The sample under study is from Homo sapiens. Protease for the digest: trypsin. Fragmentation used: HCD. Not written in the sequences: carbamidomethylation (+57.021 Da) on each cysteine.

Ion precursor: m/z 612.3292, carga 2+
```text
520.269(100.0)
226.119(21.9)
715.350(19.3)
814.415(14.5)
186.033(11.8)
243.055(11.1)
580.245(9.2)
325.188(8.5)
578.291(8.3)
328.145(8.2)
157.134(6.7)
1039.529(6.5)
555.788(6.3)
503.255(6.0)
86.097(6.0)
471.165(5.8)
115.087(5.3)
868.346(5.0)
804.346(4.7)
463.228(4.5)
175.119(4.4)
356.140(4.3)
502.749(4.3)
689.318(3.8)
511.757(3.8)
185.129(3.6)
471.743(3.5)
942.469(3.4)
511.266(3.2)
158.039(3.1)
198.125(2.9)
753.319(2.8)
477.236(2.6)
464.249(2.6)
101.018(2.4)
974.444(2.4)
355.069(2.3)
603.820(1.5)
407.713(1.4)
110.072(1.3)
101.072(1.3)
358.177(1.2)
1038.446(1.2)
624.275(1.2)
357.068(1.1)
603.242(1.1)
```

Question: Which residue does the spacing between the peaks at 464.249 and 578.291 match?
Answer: With a residue mass of 114.043, asparagine (N) matches the gap of 114.042.

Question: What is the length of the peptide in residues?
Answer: Residue count: 11.

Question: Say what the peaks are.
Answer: 520.269 y9++, 226.119 int. PQ, 715.350 y6, 814.415 y7, 325.188 int. PQV, 578.291 y5, 157.134 a2, 1039.529 y9, 555.788 y10++, 86.097 Imm-L/I, 463.228 y8-NH3++, 175.119 y1, 511.757 y9-NH3++, 185.129 b2, 471.743 y8++, 942.469 y8, 511.266 y9-H2O++, 198.125 int. PQ-CO, 464.249 y4, 603.820 precursor-NH3++, 407.713 y7++, 110.072 Imm-H, 101.072 Imm-Q, 358.177 y6++

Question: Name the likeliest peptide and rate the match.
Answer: LAPQVHNTTSR
Confidence: 0.99
Could also be: n/a

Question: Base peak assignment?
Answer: mz=520.269; ion=y9++; description=the last 9 residues (PQVHNTTSR), charge 2+

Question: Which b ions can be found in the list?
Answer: b2.

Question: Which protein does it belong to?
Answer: Histone-lysine N-methyltransferase 2A (KMT2A, Q03164), residues 2331 to 2341.

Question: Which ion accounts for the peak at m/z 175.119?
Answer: Peak m/z 175.119 -> y1: the last residue (R), charge 1+.